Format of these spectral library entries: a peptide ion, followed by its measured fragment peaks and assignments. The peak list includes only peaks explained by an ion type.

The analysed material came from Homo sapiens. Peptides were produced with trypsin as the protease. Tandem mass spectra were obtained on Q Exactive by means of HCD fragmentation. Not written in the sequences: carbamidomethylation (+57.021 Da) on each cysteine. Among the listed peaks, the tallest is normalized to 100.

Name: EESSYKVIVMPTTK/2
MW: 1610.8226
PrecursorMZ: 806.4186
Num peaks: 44
102.055 7 a_1+
129.102 65 y_1-H2O+
130.086 15 y_1-NH3+
136.076 31 immonium Y
147.113 28 y_1+
171.113 11 PT-CO internal
181.097 8 PT-H2O internal
199.108 6 PT internal
230.150 10 y_2-H2O+
231.097 16 a_2+
241.082 13 b_2-H2O+
248.160 40 y_2+
259.092 13 b_2+
282.144 11 PTT-H2O internal
292.165 12 YK internal
300.155 6 PTT internal
312.227 7 VIV internal
328.114 8 b_3-H2O+
349.208 11 y_3+
415.145 18 b_4-H2O+
428.250 22 y_4-H2O+
446.260 100 y_4+
508.811 6 y_9++
568.223 7 a_5+
577.301 40 y_5+
578.208 9 b_5-H2O+
596.218 8 b_5+
676.368 27 y_6+
677.374 28 y_12++
724.313 8 b_6+
789.452 55 y_7+
797.414 43 p-H2O++
823.381 32 b_7+
888.521 57 y_8+
918.450 6 b_8-H2O+
936.471 18 b_8+
1016.615 36 y_9+
1017.515 7 b_9-H2O+
1035.534 19 b_9+
1148.558 8 b_10-H2O+
1166.573 21 b_10+
1179.676 13 y_10+
1266.704 7 y_11+
1353.736 11 y_12+
Assignment confidence: 99%

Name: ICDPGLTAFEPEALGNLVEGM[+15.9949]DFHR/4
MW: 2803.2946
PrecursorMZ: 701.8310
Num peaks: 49
102.055 12 immonium E
120.081 100 immonium F
155.081 6 PG internal
175.119 12 y_1+
191.118 8 AF-CO internal
199.107 13 EP-CO internal
219.113 9 AF internal
227.102 22 EP internal
249.123 8 FE-CO internal
268.165 9 PGL internal
274.121 6 b_2+
276.065 6 CD internal
277.118 20 FE internal
285.156 8 LGN internal
298.139 35 PEA internal
312.177 7 y_2+
369.214 6 PGLT internal
389.148 10 b_3+
411.223 8 PEAL internal
440.250 10 PGLTA internal
459.246 13 y_3+
543.222 19 b_5+
567.606 16 y_15+++
574.273 6 y_4+
582.287 14 PEALGN internal
645.797 12 y_11++
656.306 26 b_6+
714.330 13 y_6-CH4SO+
737.857 14 y_13++
739.342 23 b_7-H2O+
757.353 17 b_7+
778.328 27 y_6+
802.378 6 y_14++
810.381 14 b_8-H2O+
818.906 20 y_15-CH4SO++
828.390 46 b_8+
842.394 8 y_15-NH3++
843.373 19 y_7-CH4SO+
850.904 57 y_15++
907.368 46 y_7+
942.442 17 y_8-CH4SO+
975.461 8 b_9+
1006.439 32 y_8+
1055.523 6 y_9-CH4SO+
1119.522 10 y_9+
1226.588 14 y_11-CH4SO+
1233.563 8 y_10+
1290.588 25 y_11+
1403.674 7 y_12+
Assignment confidence: 99%

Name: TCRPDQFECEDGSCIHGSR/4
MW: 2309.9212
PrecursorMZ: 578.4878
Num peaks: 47
101.071 12 immonium Q
102.055 26 immonium E
110.071 21 immonium H
120.081 100 immonium F
133.043 34 immonium C(cam)
175.119 16 y_1+
213.087 8 PD internal
228.619 11 y_4++
244.075 10 b_2-H2O+
249.123 9 FE-CO internal
262.085 26 b_2+
262.151 11 y_2+
272.070 15 EC-H2O internal
277.118 11 FE internal
290.080 21 EC internal
319.172 82 y_3+
365.176 9 y_6++
369.188 8 RPD internal
379.665 29 b_6++
405.107 12 CED internal
408.693 12 y_7++
418.186 23 b_3+
426.504 11 y_11+++
437.203 42 y_8++
439.203 32 y_4-NH3+
453.200 19 b_7++
456.231 91 y_4+
494.716 48 y_9++
517.721 12 b_8++
529.217 9 CRPD internal
550.232 28 y_10-H2O++
559.237 26 y_10++
569.315 28 y_5+
630.265 59 b_5+
630.743 16 y_11-NH3++
639.252 50 y_11++
694.768 22 y_12-H2O++
703.773 12 y_12++
729.344 24 y_6+
758.323 92 b_6+
816.376 16 y_7+
873.399 37 y_8+
877.395 14 a_7+
905.390 31 b_7+
988.424 41 y_9+
1034.435 26 b_8+
1117.466 16 y_10+
Assignment confidence: 99%